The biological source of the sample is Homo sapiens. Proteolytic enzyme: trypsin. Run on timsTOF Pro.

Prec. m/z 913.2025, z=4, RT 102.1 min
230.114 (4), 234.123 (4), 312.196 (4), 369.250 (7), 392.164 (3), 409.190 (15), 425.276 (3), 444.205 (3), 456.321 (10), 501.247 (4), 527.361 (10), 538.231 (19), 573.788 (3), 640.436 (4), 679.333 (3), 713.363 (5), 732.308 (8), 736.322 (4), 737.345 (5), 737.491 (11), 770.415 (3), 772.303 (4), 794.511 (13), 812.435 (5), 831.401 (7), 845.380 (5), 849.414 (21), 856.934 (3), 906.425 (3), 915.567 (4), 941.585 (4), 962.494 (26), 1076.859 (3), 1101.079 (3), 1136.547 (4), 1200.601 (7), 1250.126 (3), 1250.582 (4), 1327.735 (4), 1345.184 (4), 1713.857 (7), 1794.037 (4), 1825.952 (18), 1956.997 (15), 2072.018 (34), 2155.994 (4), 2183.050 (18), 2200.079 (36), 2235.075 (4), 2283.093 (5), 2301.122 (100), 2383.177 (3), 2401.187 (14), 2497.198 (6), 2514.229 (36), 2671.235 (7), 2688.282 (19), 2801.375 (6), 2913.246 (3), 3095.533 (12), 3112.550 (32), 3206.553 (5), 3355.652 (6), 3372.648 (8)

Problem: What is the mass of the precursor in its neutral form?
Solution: Neutral mass = 4 × (m/z − 1.00728) = 3648.781 Da.

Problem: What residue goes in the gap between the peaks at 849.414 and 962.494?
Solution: The gap equals 113.080 and corresponds to leucine or isoleucine (L/I), which has a residue mass of 113.084.

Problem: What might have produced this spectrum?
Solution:
1) NFFEPTLLC(+71.04)NVTQDMLC(+71.04)THEETFGPLAPVIK (99%)

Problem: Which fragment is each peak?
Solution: 2301.122 y20; 2514.229 y22; 2200.079 y19; 2072.018 y18; 3112.550 y27; 962.494 b8; 849.414 b7; 538.231 b4; 2688.282 y23; 1825.952 y16; 2183.050 y19-NH3; 1956.997 y17; 409.190 b3; 794.511 y8; 3095.533 y27-NH3; 737.491 y7; 456.321 y4; 527.361 y5; 369.250 y7^2; 831.401 b7-H2O; 2671.235 y23-NH3; 1200.601 y21^2; 2497.198 y22-NH3; 2801.375 y24; 2283.093 y20-H2O; 713.363 internal-PTLLC(+71.04)N; 736.322 b6; 941.585 y9; 1250.582 b10; 1136.547 b9; 501.247 internal-LC(+71.04)NV; 640.436 y6; 234.123 a2; 230.114 internal-TQ; 856.934 y15^2; 2913.246 b24; 2383.177 y21-NH3; 425.276 internal-PTLL; 392.164 b3-NH3

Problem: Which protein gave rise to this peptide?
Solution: Succinate-semialdehyde dehydrogenase, mitochondrial (ALDH5A1, P51649), residues 418 to 448.